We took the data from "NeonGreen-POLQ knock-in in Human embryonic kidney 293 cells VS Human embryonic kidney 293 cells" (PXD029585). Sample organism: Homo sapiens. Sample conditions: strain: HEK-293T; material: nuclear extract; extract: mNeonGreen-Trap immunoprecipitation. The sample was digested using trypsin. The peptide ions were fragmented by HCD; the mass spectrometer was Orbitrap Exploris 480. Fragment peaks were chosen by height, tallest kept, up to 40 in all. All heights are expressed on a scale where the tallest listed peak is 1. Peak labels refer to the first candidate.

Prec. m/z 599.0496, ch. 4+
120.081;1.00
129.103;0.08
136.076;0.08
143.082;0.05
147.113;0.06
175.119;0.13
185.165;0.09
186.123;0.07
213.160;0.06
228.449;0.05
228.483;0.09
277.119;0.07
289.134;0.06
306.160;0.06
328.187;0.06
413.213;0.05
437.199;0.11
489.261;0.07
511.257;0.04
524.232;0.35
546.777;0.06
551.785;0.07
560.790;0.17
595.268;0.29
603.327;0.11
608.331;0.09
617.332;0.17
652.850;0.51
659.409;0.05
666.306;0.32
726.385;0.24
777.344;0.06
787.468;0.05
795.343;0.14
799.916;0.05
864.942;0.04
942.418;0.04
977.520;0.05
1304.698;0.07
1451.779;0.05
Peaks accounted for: 120.081 = imm(F); 143.082 = internal AA; 175.119 = y1; 185.165 = a2; 213.160 = b2; 277.119 = internal FE; 289.134 = y2-NH3; 306.160 = y2; 328.187 = b3; 437.199 = y3; 524.232 = y4; 551.785 = b10-H2O++; 560.790 = b10++; 595.268 = y5; 608.331 = b11-H2O++; 617.332 = b11++; 652.850 = b12++; 666.306 = y6; 726.385 = b13++; 777.344 = y7-H2O; 795.343 = y7; 799.916 = b14++; 942.418 = y8; 1304.698 = b12; 1451.779 = b13
Top hit: VLDPSHRDISLAFFEAASMMR
Est. probability: 99%
Chemical formula: C105H165N29O31S2 | Precursor mass error: +1.1 ppm | Backbone bonds with an ion: 13 of 20 | Protein match: Tyrosine-protein kinase JAK1 (JAK1, P23458) | Location: 623-643 | Species: Homo sapiens | Measured neutral mass: 2392.169 Da | Residues whose order the peaks leave open: V1-L2, P4-S10